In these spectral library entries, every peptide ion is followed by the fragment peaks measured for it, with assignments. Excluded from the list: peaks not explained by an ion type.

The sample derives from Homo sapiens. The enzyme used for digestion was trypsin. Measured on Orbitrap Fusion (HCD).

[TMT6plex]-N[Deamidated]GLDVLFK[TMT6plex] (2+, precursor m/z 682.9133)
- mz:120.081 int:10 = Imm-F
- mz:230.170 int:43 = cleaved tag
- mz:345.197 int:100 = b1
- mz:376.276 int:35 = y1
- mz:402.219 int:3 = b2
- mz:487.308 int:3 = a3
- mz:515.300 int:5 = b3
- mz:523.344 int:21 = y2
- mz:630.330 int:38 = b4
- mz:636.429 int:19 = y3
- mz:673.910 int:6 = prec-H2O 2+
- mz:674.411 int:7 = prec-H2O 2+ isotope
- mz:729.398 int:14 = b5
- mz:735.497 int:30 = y4
- mz:814.488 int:3 = a6
- mz:842.482 int:16 = b6
- mz:850.524 int:7 = y5
- mz:961.553 int:2 = a7
- mz:963.606 int:2 = y6
- mz:989.550 int:8 = b7
- mz:1020.630 int:79 = y7
Estimated confidence: 99%

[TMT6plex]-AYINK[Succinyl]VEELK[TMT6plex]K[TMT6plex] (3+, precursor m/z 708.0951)
- mz:136.076 int:14 = Imm-Y
- mz:230.170 int:87 = cleaved tag
- mz:273.211 int:11 = a1
- mz:301.207 int:27 = b1
- mz:376.275 int:100 = y1
- mz:423.813 int:20 = y3 2+
- mz:460.256 int:21 = b5 2+
- mz:464.270 int:21 = b2
- mz:488.333 int:27 = y4 2+
- mz:602.388 int:12 = y6 2+
- mz:691.397 int:12 = b4
- mz:702.091 int:20 = prec-H2O 3+
- mz:702.426 int:38 = prec-NH3 3+
- mz:733.533 int:17 = y2
- mz:773.470 int:14 = y8 2+
- mz:874.005 int:15 = b10 2+
- mz:919.510 int:20 = b5
- mz:975.664 int:11 = y4
- mz:1104.705 int:26 = y5
- mz:1147.618 int:11 = b7
Estimated confidence: 90%

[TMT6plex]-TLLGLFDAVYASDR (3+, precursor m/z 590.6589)
- mz:120.081 int:67 = Imm-F
- mz:136.076 int:23 = Imm-Y
- mz:143.118 int:5 = int(LG-CO)
- mz:171.113 int:5 = int(LG)
- mz:175.119 int:26 = y1
- mz:230.171 int:17 = cleaved tag
- mz:235.108 int:9 = int(YA)
- mz:263.102 int:29 = int(FD)
- mz:290.147 int:3 = y2
- mz:331.217 int:6 = b1
- mz:334.140 int:9 = int(FDA)
- mz:360.152 int:11 = y3-NH3
- mz:376.187 int:5 = int(LFD)
- mz:377.178 int:11 = y3
- mz:444.303 int:12 = b2
- mz:448.215 int:41 = y4
- mz:557.387 int:22 = b3
- mz:594.253 int:4 = y5-NH3
- mz:611.278 int:100 = y5
- mz:614.408 int:94 = b4
- mz:699.498 int:15 = a5
- mz:710.348 int:32 = y6
- mz:727.492 int:88 = b5
- mz:764.366 int:4 = y7-NH3
- mz:781.381 int:25 = y7
- mz:874.563 int:7 = b6
- mz:896.412 int:33 = y8
- mz:989.585 int:37 = b7
- mz:1043.479 int:7 = y9
- mz:1060.628 int:28 = b8
Estimated confidence: 99%

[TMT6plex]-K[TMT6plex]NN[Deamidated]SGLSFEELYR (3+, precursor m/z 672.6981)
- mz:120.081 int:5 = Imm-F
- mz:136.076 int:6 = Imm-Y
- mz:175.119 int:8 = y1
- mz:230.170 int:10 = cleaved tag
- mz:294.217 int:2 = b1 2+
- mz:321.156 int:3 = y2-NH3
- mz:351.238 int:3 = b2 2+
- mz:408.752 int:100 = b3 2+
- mz:451.266 int:5 = y3
- mz:452.269 int:5 = b4 2+
- mz:537.322 int:2 = b6 2+
- mz:580.308 int:4 = y4
- mz:580.839 int:3 = b7 2+
- mz:654.373 int:2 = b8 2+
- mz:666.694 int:5 = prec-H2O 3+
- mz:667.026 int:9 = prec-NH3 3+
- mz:718.894 int:8 = b9 2+
- mz:783.414 int:13 = b10 2+
- mz:839.957 int:3 = b11 2+
- mz:856.417 int:2 = y6
- mz:943.452 int:4 = y7
- mz:1113.556 int:3 = y9
- mz:1200.590 int:52 = y10
- mz:1297.605 int:2 = y11-H2O
- mz:1298.600 int:2 = y11-NH3
Estimated confidence: 98%